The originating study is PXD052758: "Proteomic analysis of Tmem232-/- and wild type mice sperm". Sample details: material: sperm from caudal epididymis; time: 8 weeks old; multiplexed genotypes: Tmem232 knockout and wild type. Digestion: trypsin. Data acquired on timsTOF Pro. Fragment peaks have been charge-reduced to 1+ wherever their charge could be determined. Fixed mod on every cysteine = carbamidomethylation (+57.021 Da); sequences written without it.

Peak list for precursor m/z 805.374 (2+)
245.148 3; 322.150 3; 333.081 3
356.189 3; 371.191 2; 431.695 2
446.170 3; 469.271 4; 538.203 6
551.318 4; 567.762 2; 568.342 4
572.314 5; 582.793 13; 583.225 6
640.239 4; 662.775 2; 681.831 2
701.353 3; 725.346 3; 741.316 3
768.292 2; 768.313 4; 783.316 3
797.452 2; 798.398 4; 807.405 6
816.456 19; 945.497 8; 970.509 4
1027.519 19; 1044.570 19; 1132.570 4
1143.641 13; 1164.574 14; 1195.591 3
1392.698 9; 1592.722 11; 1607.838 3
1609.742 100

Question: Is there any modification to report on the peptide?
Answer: No modification to report.

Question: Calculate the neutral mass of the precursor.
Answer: The value is 1608.733 Da, the product of (m/z − 1.00728) and 2.

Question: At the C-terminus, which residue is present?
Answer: R, that is, arginine.

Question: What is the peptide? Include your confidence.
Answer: CGDIHGQYYDLLR (99%)

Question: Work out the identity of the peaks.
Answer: [(333.08, "b3"), (446.17, "b4"), (582.79, "y9^2"), (583.23, "b5"), (640.24, "b6"), (725.35, "y12^2"), (768.31, "b7"), (970.51, "y7"), (1027.52, "y8"), (1164.57, "y9"), (1392.70, "y11"), (1609.74, "precursor")]

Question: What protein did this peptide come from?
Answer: Serine/threonine-protein phosphatase PP1-alpha catalytic subunit (Ppp1ca, P62137), residues 62 to 74 (shared; other genes: 1).